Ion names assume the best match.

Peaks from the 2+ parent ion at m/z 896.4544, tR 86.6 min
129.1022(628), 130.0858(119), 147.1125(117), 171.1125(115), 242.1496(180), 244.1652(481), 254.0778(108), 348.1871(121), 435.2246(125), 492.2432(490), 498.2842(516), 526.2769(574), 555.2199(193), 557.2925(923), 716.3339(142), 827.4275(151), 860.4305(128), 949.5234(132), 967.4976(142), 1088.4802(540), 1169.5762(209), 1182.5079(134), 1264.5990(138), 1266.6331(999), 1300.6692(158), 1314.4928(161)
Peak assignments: y_1 +K = 147.1125, y_3 +NS = 348.1871, y_5 +GS = 492.2432, y_12 = 1169.5762, y_13 +P = 1266.6331, b_2 +AV = 171.1125, b_3 +A = 242.1496, b_5 +FH = 526.2769, b_10 = 967.4976, b_13 +YAV = 1300.6692, y_1-H2O = 129.1022, y_1-NH3 = 130.0858, a_5 = 498.2842, internal SLYA = 435.2246
Proposed sequence: AVAFHPSGSLYAVGSNSK
Confidence in the match: 99%
Competing matches: none in contention
Chemical formula: C80H122N22O25
Calculated monoisotopic mass: 1790.8951 Da
Protein's organism: Mus musculus
Precursor neutral mass: 1790.894 Da

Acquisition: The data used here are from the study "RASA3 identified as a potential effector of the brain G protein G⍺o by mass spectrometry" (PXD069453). The sample was taken from Mus musculus. For digestion, trypsin was used. The mass spectrometer used for acquisition was Q Exactive Plus.